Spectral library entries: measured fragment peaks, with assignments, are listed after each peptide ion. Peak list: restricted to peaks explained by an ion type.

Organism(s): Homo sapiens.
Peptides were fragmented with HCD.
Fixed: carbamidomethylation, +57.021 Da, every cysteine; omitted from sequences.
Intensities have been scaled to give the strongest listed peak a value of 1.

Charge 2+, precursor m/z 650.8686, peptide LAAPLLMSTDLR
141.103 : 0.104 <internal-AP-CO>; 157.134 : 0.385 <a2>
158.093 : 0.032 <y1-NH3>; 169.098 : 0.120 <internal-AP>
175.120 : 0.212 <y1>; 183.150 : 0.660 <internal-PL-CO>
185.129 : 0.701 <b2>; 199.181 : 0.082 <internal-LL-CO>
211.145 : 0.534 <internal-PL>; 217.138 : 0.023 <internal-LM-CO>
227.176 : 0.038 <internal-LL>; 228.172 : 0.022 <a3>
240.135 : 0.030 <internal-AAP>; 245.133 : 0.023 <internal-LM>
256.167 : 0.083 <b3>; 271.178 : 0.054 <y2-NH3>
282.182 : 0.122 <internal-APL>; 288.204 : 1.000 <y2>
304.115 : 0.032 <internal-STD>; 324.230 : 0.265 <internal-PLL>
353.220 : 0.041 <b4>; 386.204 : 0.020 <y3-NH3>
395.267 : 0.052 <internal-APLL>; 403.232 : 0.024 <y3>
435.156 : 0.026 <internal-MSTD>; 438.309 : 0.021 <a5>
455.270 : 0.030 <internal-PLLM>; 466.304 : 0.025 <b5>
504.279 : 0.040 <y4>; 591.312 : 0.258 <y5>
704.344 : 0.024 <y6-H2O>; 722.354 : 0.568 <y6>
817.427 : 0.021 <y7-H2O>; 818.415 : 0.020 <y7-NH3>
835.439 : 0.638 <y7>; 948.522 : 0.323 <y8>
1027.568 : 0.018 <y9-H2O>; 1028.551 : 0.021 <y9-NH3>
1045.575 : 0.357 <y9>; 1116.614 : 0.071 <y10>
1187.650 : 0.031 <y11>
ID confidence: 99%

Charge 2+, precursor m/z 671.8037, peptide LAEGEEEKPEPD
102.055 : 0.113 <imm(E)>; 134.045 : 0.032 <y1>
157.134 : 0.457 <a2>; 173.092 : 0.030 <internal-AE-CO>
185.128 : 0.675 <b2>; 187.071 : 0.056 <internal-EG>
201.087 : 0.055 <internal-AE>; 231.097 : 1.000 <y2>
258.110 : 0.046 <internal-AEG>; 298.105 : 0.045 <internal-EGE-H2O>
314.171 : 0.054 <b3>; 316.116 : 0.047 <internal-EGE>
457.193 : 0.141 <y4>; 579.746 : 0.042 <y10++>
585.286 : 0.124 <y5>; 714.331 : 0.117 <y6>
825.362 : 0.055 <y7-H2O>; 843.372 : 0.117 <y7>
1029.445 : 0.286 <y9>; 1158.475 : 0.165 <y10>
1229.517 : 0.051 <y11>
ID confidence: 99%